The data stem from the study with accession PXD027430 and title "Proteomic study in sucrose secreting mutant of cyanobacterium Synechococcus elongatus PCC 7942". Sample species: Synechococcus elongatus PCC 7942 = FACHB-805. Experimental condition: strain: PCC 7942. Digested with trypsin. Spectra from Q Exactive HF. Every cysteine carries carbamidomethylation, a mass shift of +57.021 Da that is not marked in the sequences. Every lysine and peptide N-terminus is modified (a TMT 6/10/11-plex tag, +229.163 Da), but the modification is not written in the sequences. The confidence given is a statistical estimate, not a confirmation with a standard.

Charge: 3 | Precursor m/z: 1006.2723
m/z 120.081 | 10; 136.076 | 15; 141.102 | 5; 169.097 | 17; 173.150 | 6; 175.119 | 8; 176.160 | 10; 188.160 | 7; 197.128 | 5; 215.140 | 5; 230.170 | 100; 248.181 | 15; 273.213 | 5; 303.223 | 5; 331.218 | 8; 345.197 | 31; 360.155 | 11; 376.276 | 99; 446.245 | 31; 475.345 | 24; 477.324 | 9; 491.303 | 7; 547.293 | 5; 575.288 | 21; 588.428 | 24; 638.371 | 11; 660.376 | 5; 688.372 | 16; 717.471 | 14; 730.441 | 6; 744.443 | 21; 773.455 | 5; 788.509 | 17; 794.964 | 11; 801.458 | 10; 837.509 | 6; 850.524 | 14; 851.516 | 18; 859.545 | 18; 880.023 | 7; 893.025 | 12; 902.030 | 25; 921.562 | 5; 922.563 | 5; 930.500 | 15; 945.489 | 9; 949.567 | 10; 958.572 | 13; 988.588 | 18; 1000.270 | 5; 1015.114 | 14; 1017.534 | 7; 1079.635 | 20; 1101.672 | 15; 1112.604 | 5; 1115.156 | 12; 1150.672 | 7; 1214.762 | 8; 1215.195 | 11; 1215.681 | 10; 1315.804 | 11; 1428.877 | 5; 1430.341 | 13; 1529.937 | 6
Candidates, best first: {"TDEILESLKTLTLLEAAELVK": "99%"}
Elemental formula: C128[13C]12H241N26[15N]3O42; Precursor mass error: +0.8 ppm; Intensity explained: 71%; Bonds covered: 19 of 20; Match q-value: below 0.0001; Species: Synechococcus elongatus; Measured neutral mass: 3015.795 Da; Order taken from the database: L8-K9
Assigned peaks:
m/z 376.28: y1
m/z 475.35: y2
m/z 588.43: y3
m/z 717.47: y4
m/z 788.51: y5
m/z 859.55: y6
m/z 988.59: y7
m/z 1101.67: y8
m/z 1214.76: y9
m/z 1315.80: y10
m/z 1428.88: y11
m/z 1529.94: y12
m/z 331.22: b1
m/z 446.25: b2
m/z 575.29: b3
m/z 688.37: b4
m/z 801.46: b5
m/z 930.50: b6
m/z 1017.53: b7
m/z 744.44: b9++
m/z 794.96: b10++
m/z 902.03: b12++
m/z 958.57: b13++
m/z 1015.11: b14++
m/z 1079.64: b15++
m/z 1115.16: b16++
m/z 1150.67: b17++
m/z 1215.20: b18++
m/z 1112.60: b8-H2O
m/z 893.03: b12-H2O++
m/z 949.57: b13-H2O++
m/z 303.22: a1
m/z 547.29: a3
m/z 660.38: a4
m/z 1000.27: precursor-H2O+++
m/z 197.13: internal TL-H2O
m/z 215.14: internal TL
m/z 230.17: intact tag